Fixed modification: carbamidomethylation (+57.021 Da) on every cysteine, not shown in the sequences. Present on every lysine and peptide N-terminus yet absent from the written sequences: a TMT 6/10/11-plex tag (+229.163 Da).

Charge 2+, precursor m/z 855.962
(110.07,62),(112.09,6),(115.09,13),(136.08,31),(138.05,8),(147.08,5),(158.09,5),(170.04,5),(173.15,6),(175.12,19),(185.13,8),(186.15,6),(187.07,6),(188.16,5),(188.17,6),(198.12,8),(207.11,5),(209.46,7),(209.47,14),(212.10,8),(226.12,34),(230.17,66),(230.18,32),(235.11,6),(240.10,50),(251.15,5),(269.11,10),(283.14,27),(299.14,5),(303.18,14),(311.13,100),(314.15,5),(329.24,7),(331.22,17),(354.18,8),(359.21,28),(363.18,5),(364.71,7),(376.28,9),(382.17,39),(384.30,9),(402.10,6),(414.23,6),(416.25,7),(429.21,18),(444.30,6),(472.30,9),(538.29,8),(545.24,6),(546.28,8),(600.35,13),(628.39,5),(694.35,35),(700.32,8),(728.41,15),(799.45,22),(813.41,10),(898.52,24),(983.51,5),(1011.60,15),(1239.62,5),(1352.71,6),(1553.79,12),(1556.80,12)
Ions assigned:
- immonium H, 110.07
- immonium R-NH3, 112.09
- y1-NH3, 158.09
- y1, 175.12
- whole tag, 230.17
- y2, 303.18
- a1, 331.22
- b1, 359.21
- a2, 444.30
- b2, 472.30
- b3, 600.35
- y5, 700.32
- b4, 728.41
- b5, 799.45
- y6, 813.41
- b6, 898.52
- y8, 983.51
- b7, 1011.60
- y10, 1239.62
- y11, 1352.71
Top candidate: ELQQAVLHMEQR
Certainty: confident, 99%
Alternatives: -
Modifications: only the fixed ones
Elemental formula: C70[13C]4H124N21[15N]O22S
Cleavages seen: 9 of 11
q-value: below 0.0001
Protein's organism: Homo sapiens
Measured neutral mass: 1709.909 Da

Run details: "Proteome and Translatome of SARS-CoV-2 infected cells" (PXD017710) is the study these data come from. Sample origin: Homo sapiens. Sample conditions: run type: fraction series; material: cells; fraction: 3. For digestion, trypsin was used. For these measurements the instrument was Q Exactive HF and fragmentation was done by HCD.